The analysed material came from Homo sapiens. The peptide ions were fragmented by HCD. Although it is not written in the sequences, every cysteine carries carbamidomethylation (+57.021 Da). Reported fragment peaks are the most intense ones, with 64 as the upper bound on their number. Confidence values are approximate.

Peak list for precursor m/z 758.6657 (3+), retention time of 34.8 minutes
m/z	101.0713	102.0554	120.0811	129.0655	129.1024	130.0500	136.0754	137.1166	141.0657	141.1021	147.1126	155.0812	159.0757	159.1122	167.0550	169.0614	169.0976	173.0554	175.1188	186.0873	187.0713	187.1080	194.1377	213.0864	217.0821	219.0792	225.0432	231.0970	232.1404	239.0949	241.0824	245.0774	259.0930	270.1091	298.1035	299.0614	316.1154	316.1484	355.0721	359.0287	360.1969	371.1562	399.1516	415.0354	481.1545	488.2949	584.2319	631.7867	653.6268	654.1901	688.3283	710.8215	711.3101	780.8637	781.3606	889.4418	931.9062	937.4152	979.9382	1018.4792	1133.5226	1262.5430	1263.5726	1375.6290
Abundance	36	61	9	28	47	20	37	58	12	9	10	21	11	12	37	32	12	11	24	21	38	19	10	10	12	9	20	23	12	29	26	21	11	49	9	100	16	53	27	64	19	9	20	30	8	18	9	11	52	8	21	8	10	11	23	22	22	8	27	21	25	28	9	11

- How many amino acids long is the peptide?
  21 amino acid residues.

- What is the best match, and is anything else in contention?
  EGEPGDEGQLEDEGSQEKQGR
Probability correct: 99%

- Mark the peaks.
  [(102.06, "a1"), (653.63, "y18³⁺"), (270.11, "internal PGD"), (187.07, "b2"), (101.07, "immonium Q"), (169.06, "b2-H2O"), (1262.54, "y11"), (979.94, "y18²⁺"), (1133.52, "y10"), (175.12, "y1"), (889.44, "y8"), (1018.48, "y9"), (688.33, "y12²⁺"), (399.15, "internal EPGD"), (360.20, "y3"), (488.29, "y4"), (316.12, "b3"), (232.14, "y2"), (1375.63, "y12"), (159.08, "a2"), (631.79, "y11²⁺"), (780.86, "y14²⁺"), (298.10, "b3-H2O"), (584.23, "internal PGDEGQ")]